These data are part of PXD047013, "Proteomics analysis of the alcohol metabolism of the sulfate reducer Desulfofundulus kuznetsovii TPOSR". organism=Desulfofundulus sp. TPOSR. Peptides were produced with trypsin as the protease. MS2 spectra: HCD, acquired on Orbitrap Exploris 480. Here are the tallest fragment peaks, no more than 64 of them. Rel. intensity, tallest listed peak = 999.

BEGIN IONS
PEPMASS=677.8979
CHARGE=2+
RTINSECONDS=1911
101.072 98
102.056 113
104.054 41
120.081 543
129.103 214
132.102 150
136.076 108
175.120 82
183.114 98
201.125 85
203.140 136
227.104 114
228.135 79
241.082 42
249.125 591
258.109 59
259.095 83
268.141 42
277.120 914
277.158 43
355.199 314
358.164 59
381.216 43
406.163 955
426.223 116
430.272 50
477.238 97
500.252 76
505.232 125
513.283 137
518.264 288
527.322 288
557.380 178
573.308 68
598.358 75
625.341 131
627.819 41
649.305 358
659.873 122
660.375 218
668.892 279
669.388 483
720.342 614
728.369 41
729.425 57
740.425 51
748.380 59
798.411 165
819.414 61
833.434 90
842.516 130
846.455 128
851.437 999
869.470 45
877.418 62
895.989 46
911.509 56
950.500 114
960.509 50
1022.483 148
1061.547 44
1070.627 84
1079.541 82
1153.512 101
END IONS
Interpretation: QRLDIGDIIGVR
Assignment confidence: leaning
Precursor neutral mass: 1353.781 Da
Peak labels: a1 101.072 | y1 175.120 | b2-NH3 268.141 | b4 513.283 | y5 557.380 | prec-H2O²⁺ 668.892 | prec-NH3²⁺ 669.388 | y7 729.425 | b7 798.411 | y8 842.516 | b8 911.509 | y10 1070.627